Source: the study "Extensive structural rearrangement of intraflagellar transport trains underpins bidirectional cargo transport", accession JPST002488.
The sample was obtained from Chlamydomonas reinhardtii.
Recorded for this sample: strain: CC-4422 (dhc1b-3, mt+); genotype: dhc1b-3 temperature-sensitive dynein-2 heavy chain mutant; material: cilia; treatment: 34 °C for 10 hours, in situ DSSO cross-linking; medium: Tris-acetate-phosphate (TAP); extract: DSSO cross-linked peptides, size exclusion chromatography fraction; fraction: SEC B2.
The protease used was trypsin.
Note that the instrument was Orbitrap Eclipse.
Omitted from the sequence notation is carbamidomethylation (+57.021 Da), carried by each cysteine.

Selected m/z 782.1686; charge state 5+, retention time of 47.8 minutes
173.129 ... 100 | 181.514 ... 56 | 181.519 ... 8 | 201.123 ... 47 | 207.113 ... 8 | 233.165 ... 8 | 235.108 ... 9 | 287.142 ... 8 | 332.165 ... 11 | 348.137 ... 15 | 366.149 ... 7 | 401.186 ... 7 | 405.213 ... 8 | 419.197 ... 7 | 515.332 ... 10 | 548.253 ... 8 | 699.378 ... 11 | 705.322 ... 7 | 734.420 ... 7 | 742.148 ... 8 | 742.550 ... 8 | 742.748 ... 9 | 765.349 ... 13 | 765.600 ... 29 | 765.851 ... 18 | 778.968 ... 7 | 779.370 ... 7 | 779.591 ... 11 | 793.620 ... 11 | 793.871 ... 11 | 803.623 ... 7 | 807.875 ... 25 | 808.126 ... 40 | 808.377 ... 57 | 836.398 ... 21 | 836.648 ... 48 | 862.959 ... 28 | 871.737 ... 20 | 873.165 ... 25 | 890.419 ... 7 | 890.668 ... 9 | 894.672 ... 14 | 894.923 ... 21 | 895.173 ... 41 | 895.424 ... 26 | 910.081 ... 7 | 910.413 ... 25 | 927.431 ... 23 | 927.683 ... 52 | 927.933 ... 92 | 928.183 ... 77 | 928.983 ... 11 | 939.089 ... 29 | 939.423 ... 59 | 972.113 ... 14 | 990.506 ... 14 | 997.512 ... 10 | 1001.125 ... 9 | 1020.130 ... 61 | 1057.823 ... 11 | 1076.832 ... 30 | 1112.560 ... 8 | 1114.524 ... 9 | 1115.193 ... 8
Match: SLMSFIGLGSVSDYCCHHMPCPTLVVRGDDAVLGR
Estimated probability: 90%
Alternative assignments: -
Modified residues: only the fixed ones; Monoisotopic mass: 3905.8144 Da; Intensity explained: 36%; Cleavages seen: 15 of 34; Taxon: Chlamydomonas reinhardtii; Measured neutral mass: 3905.807 Da; Order taken from the database: S1-L2, Y14-M19, P20-C21, P22-D30, A31-R35
Assignments: {"173.129": "a2", "201.123": "b2", "332.165": "b3", "348.137": "int MSF-H2O", "366.149": "int MSF", "401.186": "b4-H2O", "405.213": "int SFIG", "419.197": "b4", "515.332": "y5", "548.253": "b5-H2O", "734.420": "y14(2+)", "742.148": "y33(5+)", "862.959": "y16(2+)", "871.737": "y22(3+)", "910.081": "y23(3+)", "939.089": "y24(3+)", "939.423": "y24(3+)+i", "972.113": "y25(3+)", "1001.125": "y26(3+)", "1020.130": "y27(3+)", "1057.823": "y28(3+)", "1076.832": "y29(3+)", "1114.524": "y30(3+)"}